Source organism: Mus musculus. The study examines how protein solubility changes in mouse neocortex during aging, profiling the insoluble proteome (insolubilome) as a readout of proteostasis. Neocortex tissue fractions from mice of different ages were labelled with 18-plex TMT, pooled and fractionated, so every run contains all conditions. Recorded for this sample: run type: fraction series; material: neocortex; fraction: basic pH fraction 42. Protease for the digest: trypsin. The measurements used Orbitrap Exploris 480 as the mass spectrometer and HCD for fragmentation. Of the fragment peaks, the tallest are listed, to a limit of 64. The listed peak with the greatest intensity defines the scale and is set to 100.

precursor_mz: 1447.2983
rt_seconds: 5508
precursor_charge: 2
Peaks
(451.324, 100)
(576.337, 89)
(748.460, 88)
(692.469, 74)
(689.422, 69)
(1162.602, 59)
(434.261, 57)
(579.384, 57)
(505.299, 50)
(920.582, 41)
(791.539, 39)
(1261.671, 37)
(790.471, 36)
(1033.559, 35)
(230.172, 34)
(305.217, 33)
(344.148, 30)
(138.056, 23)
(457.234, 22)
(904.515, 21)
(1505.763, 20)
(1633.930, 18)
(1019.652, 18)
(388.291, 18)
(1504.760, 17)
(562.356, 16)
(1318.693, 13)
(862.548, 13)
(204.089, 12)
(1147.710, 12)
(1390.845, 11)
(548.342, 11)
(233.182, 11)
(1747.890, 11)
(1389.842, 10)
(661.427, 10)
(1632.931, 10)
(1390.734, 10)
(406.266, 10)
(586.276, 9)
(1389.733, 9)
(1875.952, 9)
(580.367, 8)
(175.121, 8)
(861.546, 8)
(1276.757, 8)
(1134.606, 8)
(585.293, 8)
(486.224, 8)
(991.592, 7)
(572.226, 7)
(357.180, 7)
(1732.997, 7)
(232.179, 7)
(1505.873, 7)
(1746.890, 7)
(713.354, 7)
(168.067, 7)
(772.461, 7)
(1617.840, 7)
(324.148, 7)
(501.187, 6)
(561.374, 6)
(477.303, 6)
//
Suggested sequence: [TMTpro]-EAALTNEEVGADLEQVEVLQK[TMTpro]
Estimated probability: 0.99
Cleavages seen: 20 of 20; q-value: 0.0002; Protein match: Spectrin alpha chain, non-erythrocytic 1 (Sptan1, P16546); Organism: Mus musculus; Stretches of unproven order: none
Interpreted peaks: 305.22 intact tag | 357.18 EQV internal | 406.27 a(1) | 434.26 b(1) | 451.32 y(1) | 477.30 a(2) | 486.22 DLEQ internal | 505.30 b(2) | 548.34 a(3) | 561.37 y(2)-H2O | 562.36 y(2)-NH3 | 576.34 b(3) | 579.38 y(2) | 661.43 a(4) | 689.42 b(4) | 692.47 y(3) | 772.46 b(5)-H2O | 790.47 b(5) | 791.54 y(4) | 904.52 b(6) | 920.58 y(5) | 1019.65 y(6) | 1033.56 b(7) | 1134.61 a(8) | 1147.71 y(7) | 1162.60 b(8) | 1261.67 b(9) | 1276.76 y(8) | 1318.69 b(10) | 1389.73 b(11) | 1389.84 y(9) | 1390.73 b(11) iso1 | 1390.85 y(9) iso1 | 1504.76 b(12) | 1505.76 b(12) iso1 | 1617.84 b(13) | 1632.93 y(12) | 1633.93 y(12) iso1 | 1746.89 b(14) | 1747.89 b(14) iso1